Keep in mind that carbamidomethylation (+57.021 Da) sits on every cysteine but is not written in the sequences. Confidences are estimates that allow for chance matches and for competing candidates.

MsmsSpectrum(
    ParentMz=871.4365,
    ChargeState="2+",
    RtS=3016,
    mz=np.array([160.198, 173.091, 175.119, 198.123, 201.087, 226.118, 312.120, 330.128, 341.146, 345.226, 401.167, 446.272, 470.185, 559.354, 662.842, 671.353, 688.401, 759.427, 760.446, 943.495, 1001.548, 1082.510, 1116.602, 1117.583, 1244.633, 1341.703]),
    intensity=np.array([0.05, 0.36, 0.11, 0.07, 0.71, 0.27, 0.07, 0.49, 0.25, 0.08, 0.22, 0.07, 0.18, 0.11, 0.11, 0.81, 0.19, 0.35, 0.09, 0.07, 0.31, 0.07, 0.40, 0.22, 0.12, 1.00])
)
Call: AEEAPQDELAELTGIR, 0.99
Modifications: none; Theoretical neutral mass: 1740.8530 Da; Matched intensity: 93%; Backbone bonds with an ion: 12 of 15; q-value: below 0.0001; Taxon: Amycolatopsis mediterranei
Ion assignments: {"1341.703": "y12", "671.353": "y12^2", "201.087": "b2", "330.128": "b3", "1116.602": "y10", "173.091": "a2", "759.427": "y7", "1001.548": "y9", "226.118": "PQ internal", "341.146": "PQD internal", "401.167": "b4", "688.401": "y6", "470.185": "PQDE internal", "1244.633": "y11", "175.119": "y1", "559.354": "y5", "662.842": "y12-NH3^2", "345.226": "y3", "312.120": "b3-H2O", "198.123": "PQ-CO internal", "446.272": "y4"}

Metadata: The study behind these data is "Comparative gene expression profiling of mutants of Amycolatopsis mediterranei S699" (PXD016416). Source organism: Amycolatopsis mediterranei S699. The sample: material: cells. The proteins had been digested by trypsin. The spectra were recorded on Q Exactive.